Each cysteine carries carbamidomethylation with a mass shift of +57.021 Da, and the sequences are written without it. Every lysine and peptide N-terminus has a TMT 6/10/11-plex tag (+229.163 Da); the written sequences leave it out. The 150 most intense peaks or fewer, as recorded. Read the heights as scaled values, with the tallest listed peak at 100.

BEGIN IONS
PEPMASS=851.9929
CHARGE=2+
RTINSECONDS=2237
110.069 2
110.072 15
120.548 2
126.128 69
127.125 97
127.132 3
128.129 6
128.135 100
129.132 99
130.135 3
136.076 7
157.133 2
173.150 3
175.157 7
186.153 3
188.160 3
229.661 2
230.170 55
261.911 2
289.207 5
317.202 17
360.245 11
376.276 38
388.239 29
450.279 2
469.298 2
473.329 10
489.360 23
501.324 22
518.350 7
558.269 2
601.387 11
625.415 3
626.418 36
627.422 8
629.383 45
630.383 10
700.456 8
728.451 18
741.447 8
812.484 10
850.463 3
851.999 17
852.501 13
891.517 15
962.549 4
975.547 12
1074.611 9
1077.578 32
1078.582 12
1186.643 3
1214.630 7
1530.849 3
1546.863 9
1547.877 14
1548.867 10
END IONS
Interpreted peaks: 110.072 [Imm-H] | 126.128 [reporter ion] | 127.125 [reporter ion] | 127.132 [reporter ion] | 128.129 [reporter ion] | 128.135 [reporter ion] | 129.132 [reporter ion] | 130.135 [reporter ion] | 136.076 [Imm-Y] | 230.170 [cleaved tag] | 289.207 [a1] | 317.202 [b1] | 360.245 [a2] | 376.276 [y1] | 388.239 [b2] | 473.329 [a3] | 489.360 [y2] | 501.324 [b3] | 601.387 [a4] | 626.418 [y3] | 627.422 [y3 iso1] | 629.383 [b4] | 630.383 [b4 iso1] | 700.456 [a5] | 728.451 [b5] | 741.447 [y4] | 812.484 [y5] | 851.999 [parent²⁺] | 852.501 [parent²⁺ iso1] | 891.517 [b6] | 962.549 [b7] | 975.547 [y6] | 1074.611 [y7] | 1077.578 [b8] | 1078.582 [b8 iso1] | 1186.643 [a9] | 1214.630 [b9]
Assignment: SALQVYADHLK, probability 99%
Formula: C72[13C]8H129N17[15N]2O21 | Intensity explained: 91% | Cleavages seen: 10 of 10 | Protein: Apolipoprotein A-Ib (apoa1b, A0A0R4IKF0) | Protein positions: 34-44 | Stretches of unproven order: none

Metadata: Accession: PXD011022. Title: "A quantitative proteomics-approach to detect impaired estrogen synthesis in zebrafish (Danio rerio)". The sample was obtained from Danio rerio. Recorded for this sample: material: testis; time: 21 days exposure. enzyme=trypsin. Instrument for these spectra: Q Exactive.